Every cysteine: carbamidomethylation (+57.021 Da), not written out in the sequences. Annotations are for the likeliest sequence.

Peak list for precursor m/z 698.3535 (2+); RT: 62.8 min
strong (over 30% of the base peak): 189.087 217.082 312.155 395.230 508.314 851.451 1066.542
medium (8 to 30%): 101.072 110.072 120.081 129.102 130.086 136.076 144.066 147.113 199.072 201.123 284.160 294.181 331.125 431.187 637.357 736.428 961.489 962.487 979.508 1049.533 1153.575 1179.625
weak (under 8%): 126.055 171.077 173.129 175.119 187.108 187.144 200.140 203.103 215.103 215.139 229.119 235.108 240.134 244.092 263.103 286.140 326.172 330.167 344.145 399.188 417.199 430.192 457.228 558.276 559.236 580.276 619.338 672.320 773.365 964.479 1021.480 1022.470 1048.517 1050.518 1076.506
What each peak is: 147.113 y1 +K | 294.181 y2 +F | 395.230 y3 +T | 508.314 y4 +L | 637.357 y5 +E | 736.428 y6 +V | 851.451 y7 +D | 979.508 y8 +Q | 1066.542 y9 +S | 1179.625 y10 +L | 217.082 b2 +DT | 330.167 b3 +L | 417.199 b4 +S | 129.102 y1-H2O | 130.086 y1-NH3 | 962.487 y8-NH3 | 199.072 b2-H2O | 312.155 b3-H2O | 399.188 b4-H2O | 189.087 a2 | 173.129 LS-CO internal | 187.108 DV-CO internal | 187.144 TL-CO internal | 201.123 LS internal | 215.103 DV internal | 215.139 TL internal | 229.119 VE internal | 244.092 QD internal | 331.125 SQD internal | 344.145 DVE internal | 430.192 SQDV internal | 457.228 DVEL internal | 101.072 imm Q | 120.081 imm F
Ranked matches: {"DTLSQDVELTFK": "99%"}
Precursor mass error: -0.3 ppm | Bonds covered: 10 of 11 | From protein: Proteasome subunit alpha type (PRE5, A0A1D8PRH6) | Location: 198-209 | Organism: Candida albicans | Order not fixed by the main ion series: D1-T2

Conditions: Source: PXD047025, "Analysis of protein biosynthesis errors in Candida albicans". Biological source: Candida albicans. Conditions of this sample: strain: T0; genotype: wild type; material: cells; medium: YPD; time: exponential phase (OD 1.0-1.5). Protease used: trypsin. The mass spectrometer used for acquisition was Q Exactive.